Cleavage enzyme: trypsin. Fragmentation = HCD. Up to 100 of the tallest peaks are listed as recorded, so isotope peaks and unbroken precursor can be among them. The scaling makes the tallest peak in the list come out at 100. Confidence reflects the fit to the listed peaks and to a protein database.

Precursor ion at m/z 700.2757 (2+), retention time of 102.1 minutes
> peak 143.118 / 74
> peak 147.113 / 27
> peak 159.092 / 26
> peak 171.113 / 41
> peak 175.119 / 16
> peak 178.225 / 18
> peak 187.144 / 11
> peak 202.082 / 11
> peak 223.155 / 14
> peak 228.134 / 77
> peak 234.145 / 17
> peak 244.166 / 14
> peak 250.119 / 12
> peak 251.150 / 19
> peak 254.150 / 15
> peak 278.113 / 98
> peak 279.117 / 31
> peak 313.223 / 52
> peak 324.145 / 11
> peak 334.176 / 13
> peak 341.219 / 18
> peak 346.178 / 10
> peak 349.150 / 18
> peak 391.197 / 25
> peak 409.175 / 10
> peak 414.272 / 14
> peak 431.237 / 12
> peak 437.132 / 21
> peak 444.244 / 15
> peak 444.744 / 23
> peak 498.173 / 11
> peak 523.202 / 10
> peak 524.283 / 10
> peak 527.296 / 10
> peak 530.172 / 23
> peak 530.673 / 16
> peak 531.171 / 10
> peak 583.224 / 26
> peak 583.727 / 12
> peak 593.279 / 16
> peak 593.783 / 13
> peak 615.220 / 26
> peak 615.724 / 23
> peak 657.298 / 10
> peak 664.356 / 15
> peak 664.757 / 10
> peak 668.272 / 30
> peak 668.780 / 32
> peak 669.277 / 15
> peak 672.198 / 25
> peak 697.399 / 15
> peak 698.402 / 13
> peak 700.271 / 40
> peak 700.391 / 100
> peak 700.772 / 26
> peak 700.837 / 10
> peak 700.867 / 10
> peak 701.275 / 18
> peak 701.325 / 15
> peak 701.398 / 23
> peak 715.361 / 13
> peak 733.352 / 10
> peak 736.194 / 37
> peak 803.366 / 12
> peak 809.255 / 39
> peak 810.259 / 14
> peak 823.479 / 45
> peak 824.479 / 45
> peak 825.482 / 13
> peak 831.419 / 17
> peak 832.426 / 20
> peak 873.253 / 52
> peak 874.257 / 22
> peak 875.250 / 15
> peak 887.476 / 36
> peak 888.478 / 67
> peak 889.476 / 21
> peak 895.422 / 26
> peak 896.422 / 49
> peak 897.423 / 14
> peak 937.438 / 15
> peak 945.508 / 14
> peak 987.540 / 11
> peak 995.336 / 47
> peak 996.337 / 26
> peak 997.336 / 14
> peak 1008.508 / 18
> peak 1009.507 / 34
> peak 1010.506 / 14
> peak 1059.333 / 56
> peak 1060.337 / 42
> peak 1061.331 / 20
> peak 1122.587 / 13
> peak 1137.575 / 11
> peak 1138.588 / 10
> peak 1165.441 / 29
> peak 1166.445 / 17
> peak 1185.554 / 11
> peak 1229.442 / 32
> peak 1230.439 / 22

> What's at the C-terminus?
It is lysine (K).

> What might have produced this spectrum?
AVGIWHC[Methylthio]GSC[Methylthio]M[Oxidation]K
Conf.: confident, 99%
Competing matches: n/a

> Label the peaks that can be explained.
143.118 a_2, 147.113 y_1, 159.092 Imm-W, 171.113 b_2, 228.134 b_3, 313.223 a_4, 341.219 b_4, 437.132 y_7^2, 523.202 y_5-CH4SO, 527.296 b_5, 530.172 y_4, 531.171 y_4+i, 583.224 y_10-CH4SO^2, 583.727 y_10-CH4SO^2+i, 615.220 y_10^2, 615.724 y_10^2+i, 664.356 b_6, 664.757 y_11^2, 668.272 prec-CH4SO^2, 668.780 prec-CH4SO^2+i, 669.277 prec-CH4SO^2+2i, 672.198 y_6-CH4SO, 700.271 prec^2, 700.772 prec^2+i, 701.275 prec^2+2i, 736.194 y_6, 809.255 y_7-CH4SO, 810.259 y_7-CH4SO+i, 873.253 y_7, 874.257 y_7+i, 995.336 y_8-CH4SO, 996.337 y_8-CH4SO+i, 997.336 y_8-CH4SO+2i, 1059.333 y_8, 1060.337 y_8+i, 1061.331 y_8+2i, 1165.441 y_10-CH4SO, 1166.445 y_10-CH4SO+i, 1229.442 y_10, 1230.439 y_10+i

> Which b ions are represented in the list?
b2, b3, b4, b5 and b6.

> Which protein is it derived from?
Large ribosomal subunit protein eL43 (Rpl37a, P61514), residues 51 to 62.

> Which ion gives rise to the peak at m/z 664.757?
m/z 664.757 is assigned as y_11^2, that is, the last 11 residues (VGIWHCGSCMK), charge 2+.